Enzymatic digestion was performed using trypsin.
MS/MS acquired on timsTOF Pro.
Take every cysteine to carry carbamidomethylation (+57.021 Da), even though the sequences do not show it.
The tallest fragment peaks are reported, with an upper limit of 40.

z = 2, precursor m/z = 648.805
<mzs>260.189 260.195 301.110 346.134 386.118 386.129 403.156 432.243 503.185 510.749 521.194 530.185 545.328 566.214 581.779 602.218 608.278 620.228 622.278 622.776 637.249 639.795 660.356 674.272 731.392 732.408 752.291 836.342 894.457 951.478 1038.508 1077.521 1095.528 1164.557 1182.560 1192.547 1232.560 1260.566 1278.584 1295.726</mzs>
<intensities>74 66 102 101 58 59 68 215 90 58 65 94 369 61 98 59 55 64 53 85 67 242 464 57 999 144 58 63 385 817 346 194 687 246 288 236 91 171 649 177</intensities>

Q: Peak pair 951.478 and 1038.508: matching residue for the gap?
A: Observed 87.030, residue mass 87.032, matched to serine (S).

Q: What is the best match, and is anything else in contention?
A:
* NSGSGYADLGDLK 0.99

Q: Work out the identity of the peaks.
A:
  260.195 y2
  346.134 b4
  386.129 b5-NH3
  403.156 b5
  432.243 y4
  510.749 y10-H2O 2+
  545.328 y5
  566.214 b6
  620.228 b7-NH3
  637.249 b7
  639.795 precursor-H2O 2+
  660.356 y6
  731.392 y7
  752.291 b8
  894.457 y8
  951.478 y9
  1038.508 y10
  1077.521 y11-H2O
  1095.528 y11
  1164.557 y12-H2O
  1182.560 y12

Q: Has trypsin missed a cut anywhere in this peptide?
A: No missed sites.